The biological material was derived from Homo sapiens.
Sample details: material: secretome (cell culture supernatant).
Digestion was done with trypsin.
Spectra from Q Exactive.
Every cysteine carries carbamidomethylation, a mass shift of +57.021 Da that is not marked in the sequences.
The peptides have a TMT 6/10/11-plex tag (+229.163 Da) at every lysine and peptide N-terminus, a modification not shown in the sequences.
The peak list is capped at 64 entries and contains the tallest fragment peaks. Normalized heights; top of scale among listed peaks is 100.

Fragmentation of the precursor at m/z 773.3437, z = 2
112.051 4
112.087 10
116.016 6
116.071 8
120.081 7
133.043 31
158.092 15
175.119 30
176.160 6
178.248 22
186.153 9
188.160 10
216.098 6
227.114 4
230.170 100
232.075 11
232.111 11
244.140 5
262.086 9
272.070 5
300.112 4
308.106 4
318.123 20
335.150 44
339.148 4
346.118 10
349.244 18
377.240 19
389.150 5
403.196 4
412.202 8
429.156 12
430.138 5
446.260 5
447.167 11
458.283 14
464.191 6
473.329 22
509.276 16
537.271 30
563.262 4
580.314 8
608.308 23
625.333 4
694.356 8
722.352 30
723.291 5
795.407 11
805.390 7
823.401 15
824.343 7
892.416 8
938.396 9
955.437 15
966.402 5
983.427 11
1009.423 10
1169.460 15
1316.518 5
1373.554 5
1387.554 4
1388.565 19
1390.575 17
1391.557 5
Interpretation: FCANTCVECR
Probability: 99%
Backbone bonds with an ion: 9 of 9
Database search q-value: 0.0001
Protein: Four and a half LIM domains protein 1 (FHL1, Q13642)
Protein positions: 35-44
Order not fixed by the main ion series: none
Peak annotations: 112.087: imm R-NH3, 120.081: imm F, 133.043: imm C(cam), 158.092: y1-NH3, 175.119: y1, 216.098: internal NT, 230.170: whole tag, 232.075: internal CA, 262.086: internal TC, 318.123: y2-NH3, 335.150: y2, 346.118: internal CAN, 349.244: a1, 377.240: b1, 389.150: internal CVE, 447.167: y3-NH3, 464.191: y3, 509.276: a2, 537.271: b2, 563.262: y4, 580.314: a3, 608.308: b3, 694.356: a4, 722.352: b4, 723.291: y5, 795.407: a5, 805.390: b5-H2O, 823.401: b5, 824.343: y6, 955.437: a6, 966.402: b6-NH3, 983.427: b6, 1009.423: y8, 1169.460: y9